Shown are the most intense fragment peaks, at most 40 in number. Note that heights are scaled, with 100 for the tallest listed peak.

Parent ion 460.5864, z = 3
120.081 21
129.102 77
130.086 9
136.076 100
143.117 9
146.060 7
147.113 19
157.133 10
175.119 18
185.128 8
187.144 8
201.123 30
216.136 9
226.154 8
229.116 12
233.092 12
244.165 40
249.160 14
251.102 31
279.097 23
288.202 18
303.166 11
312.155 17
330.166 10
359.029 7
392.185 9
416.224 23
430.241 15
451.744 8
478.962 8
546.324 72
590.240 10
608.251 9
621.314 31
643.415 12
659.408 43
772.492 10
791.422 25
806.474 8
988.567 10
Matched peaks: 147.11 [y1 +K], 244.17 [y2 +P], 546.32 [y5 +SSK], 659.41 [y6 +I], 772.49 [y7 +I], 988.57 [y9 +N[Deamidated]T], 279.10 [b2 +YD], 392.19 [b3 +L], 608.25 [b5 +N[Deamidated]T], 129.10 [y1-18], 130.09 [y1-17], 226.15 [y2-18], 590.24 [b5-18], 251.10 [a2], 201.12 [internal IS], 303.17 [internal SSK], 312.16 [internal LN[Deamidated]T-18], 330.17 [internal LN[Deamidated]T], 136.08 [imm Y]
Candidate: YDLN[Deamidated]TIISSKPK
Match confidence: probable, 95%
Formula: C62H102N14O21
Precursor error: +2.2 ppm
Explained intensity: 66%
Cleavages seen: 7 of 11
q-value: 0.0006

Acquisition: The sample was sourced from Arabidopsis thaliana. Enzymatic digestion was performed using trypsin. Spectra from Q Exactive, fragmentation method HCD.